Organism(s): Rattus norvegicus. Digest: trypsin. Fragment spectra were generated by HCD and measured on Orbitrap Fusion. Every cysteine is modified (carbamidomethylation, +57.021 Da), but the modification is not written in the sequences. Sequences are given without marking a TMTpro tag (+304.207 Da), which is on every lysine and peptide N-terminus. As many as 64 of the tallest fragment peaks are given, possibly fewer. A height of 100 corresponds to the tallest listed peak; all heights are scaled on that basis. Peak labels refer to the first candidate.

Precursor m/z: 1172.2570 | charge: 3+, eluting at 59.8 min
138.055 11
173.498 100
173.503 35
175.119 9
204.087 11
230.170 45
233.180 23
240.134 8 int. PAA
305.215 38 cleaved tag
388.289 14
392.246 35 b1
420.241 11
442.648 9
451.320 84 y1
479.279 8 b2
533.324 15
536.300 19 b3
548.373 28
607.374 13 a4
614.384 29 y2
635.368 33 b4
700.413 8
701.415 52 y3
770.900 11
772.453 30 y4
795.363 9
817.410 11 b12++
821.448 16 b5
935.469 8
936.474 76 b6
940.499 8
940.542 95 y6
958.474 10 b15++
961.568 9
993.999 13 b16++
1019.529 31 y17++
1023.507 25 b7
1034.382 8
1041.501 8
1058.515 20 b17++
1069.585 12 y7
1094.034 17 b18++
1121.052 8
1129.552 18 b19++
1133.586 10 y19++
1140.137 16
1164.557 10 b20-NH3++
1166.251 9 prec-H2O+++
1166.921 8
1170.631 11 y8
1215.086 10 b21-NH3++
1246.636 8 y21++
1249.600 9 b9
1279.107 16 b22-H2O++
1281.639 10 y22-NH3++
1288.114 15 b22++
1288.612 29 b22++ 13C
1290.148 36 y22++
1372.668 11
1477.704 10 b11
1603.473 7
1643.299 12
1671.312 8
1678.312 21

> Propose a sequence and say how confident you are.
SSGVWDSPELDRNPAAEAASTEPAASYK (99%)

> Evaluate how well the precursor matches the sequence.
Taking 1172.2576 as the calculated m/z, the error equals -0.5 ppm.

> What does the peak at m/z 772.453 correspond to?
It is y4 at m/z 772.453: the last 4 residues (ASYK), charge 1+.

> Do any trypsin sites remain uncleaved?
The chain stayed uncut after R12, which makes 1.

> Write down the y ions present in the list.
y1, y2, y3, y4, y6, y7, y8, y17, y19, y21 and y22.